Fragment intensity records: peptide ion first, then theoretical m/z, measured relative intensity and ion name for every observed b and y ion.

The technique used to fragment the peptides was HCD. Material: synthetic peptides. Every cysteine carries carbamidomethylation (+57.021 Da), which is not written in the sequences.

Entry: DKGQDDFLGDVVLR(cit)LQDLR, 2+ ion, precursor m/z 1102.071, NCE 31
175.119 15 y1
244.129 9 b2
288.203 100 y2
403.230 8 y3
531.289 27 y4
544.236 32 b5
644.373 52 y5
659.263 34 b6
801.458 15 y6
806.332 24 b7
914.542 13 y7
919.416 30 b8
1013.610 29 y8
1091.464 31 b10
1112.679 28 y9
1190.532 15 b11
1284.727 35 y11
1289.601 10 b12
1402.685 8 b13

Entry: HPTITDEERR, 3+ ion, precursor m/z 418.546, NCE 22
166.114 5 y2++
175.119 1 y1
230.635 9 y3++
235.119 9 b2
295.156 15 y4++
331.220 1 y2
459.736 3 y7++
510.259 15 y8++
558.786 100 y9++
665.325 3 b6
794.368 1 b7

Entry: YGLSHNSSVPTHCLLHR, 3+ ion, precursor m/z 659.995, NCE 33
175.119 93 y1
221.092 28 b2
312.178 11 y2
418.221 54 y6++
425.262 14 y3
468.745 11 y7++
517.272 80 y8++
538.346 34 y4
558.267 9 b5
566.806 8 y9++
610.322 9 y10++
672.310 9 b6
698.377 91 y5
710.859 39 y12++
779.389 22 y13++
822.905 20 y14++
835.436 48 y6
846.374 25 b8
936.483 22 y7
945.442 43 b9
1033.536 100 y8

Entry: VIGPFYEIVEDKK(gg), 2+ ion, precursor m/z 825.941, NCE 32
213.160 32 b2
261.156 28 y1
270.181 13 b3
389.251 50 y2
504.278 52 y3
633.320 61 y4
677.366 6 b6
691.354 37 y10++
719.864 25 y11++
732.389 100 y5
776.406 6 y12++
806.408 24 b7
845.473 82 y6
919.492 8 b8
974.515 90 y7
1137.579 94 y8
1284.647 34 y9
1381.700 18 y10
1438.721 68 y11

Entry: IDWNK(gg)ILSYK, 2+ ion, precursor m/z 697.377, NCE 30
147.113 69 y1
229.118 29 b2
310.176 23 y2
397.208 100 y3
510.292 38 y4
583.322 97 y8++
623.376 42 y5
640.835 49 y9++
865.514 43 y6
979.557 94 y7
1165.636 57 y8
1280.663 29 y9

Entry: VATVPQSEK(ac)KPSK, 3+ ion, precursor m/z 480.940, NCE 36
147.113 4 y1
171.113 22 b2
234.145 5 y2
272.160 7 b3
315.203 1 y5++
331.198 24 y3
423.240 1 y7++
459.293 7 y4
487.269 5 y8++
535.796 100 y9++
585.330 4 y10++
629.398 9 y5
671.372 1 y12++
758.441 5 y6
845.473 37 y7
973.531 8 y8
1070.584 25 y9

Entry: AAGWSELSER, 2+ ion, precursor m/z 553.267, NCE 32
143.081 17 b2
175.119 7 y1
200.103 7 b3
304.162 2 y2
386.182 4 b4
391.194 13 y3
453.719 2 y7++
473.214 4 b5
504.278 19 y4
633.320 20 y5
720.352 100 y6
906.432 11 y7
963.453 37 y8
1034.490 2 y9

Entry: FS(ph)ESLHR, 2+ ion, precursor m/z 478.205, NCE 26
175.119 53 y1
256.651 11 y4++
312.178 48 y2
315.074 15 b2
321.172 11 y5++
404.671 14 y6++
425.262 29 y3
512.294 100 y4
641.337 51 y5
781.292 4 b6
808.335 17 y6

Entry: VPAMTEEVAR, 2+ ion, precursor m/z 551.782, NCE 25
197.128 7 b2
268.166 4 b3
399.206 2 b4
474.267 2 y4
502.247 100 y9++
603.310 3 y5
704.357 9 y6
835.398 7 y7
906.435 14 y8
1003.488 4 y9

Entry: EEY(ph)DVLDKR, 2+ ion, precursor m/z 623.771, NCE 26
175.119 21 y1
259.092 7 b2
303.214 100 y2
418.241 37 y3
494.729 31 y7++
502.122 5 b3
531.325 41 y4
559.250 15 y8++
617.149 6 b4
630.393 23 y5
716.217 10 b5
745.420 13 y6
829.302 3 b6
944.328 13 b7
988.450 19 y7
1072.423 1 b8
1117.493 9 y8

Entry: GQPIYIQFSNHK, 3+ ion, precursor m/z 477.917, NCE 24
186.087 21 b2
485.247 2 y4
518.764 7 y8++
575.306 3 y9++
623.833 100 y10++
632.315 4 y5
760.374 4 y6
873.458 3 y7
1036.521 7 y8

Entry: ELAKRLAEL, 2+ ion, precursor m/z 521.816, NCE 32
132.102 14 y1
243.134 46 b2
261.145 4 y2
299.687 1 b5++
314.171 4 b3
332.182 2 y3
356.229 2 b6++
365.235 5 y6++
391.748 8 b7++
400.753 24 y7++
442.266 5 b4
456.269 43 b8++
457.295 26 y8++
598.367 12 b5
601.367 23 y5
711.451 5 b6
729.462 31 y6
782.488 16 b7
800.499 100 y7
911.531 10 b8
913.583 4 y8

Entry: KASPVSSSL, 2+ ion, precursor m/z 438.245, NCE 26
132.102 93 y1
200.139 6 b2
219.134 91 y2
242.150 14 b5++
285.666 12 b6++
287.171 26 b3
306.166 13 y3
384.224 12 b4
393.198 12 y4
483.293 64 b5
570.325 47 b6
589.319 17 y6
657.357 66 b7
676.351 5 y7
744.389 100 b8

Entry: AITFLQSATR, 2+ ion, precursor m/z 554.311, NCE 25
175.119 3 y1
185.128 45 b2
276.167 6 y2
286.176 24 b3
338.193 6 y6++
347.204 7 y3
411.727 6 y7++
433.245 15 b4
434.236 30 y4
462.251 45 y8++
518.793 3 y9++
546.329 7 b5
562.294 64 y5
674.387 2 b6
675.378 63 y6
761.419 1 b7
822.447 46 y7
923.495 100 y8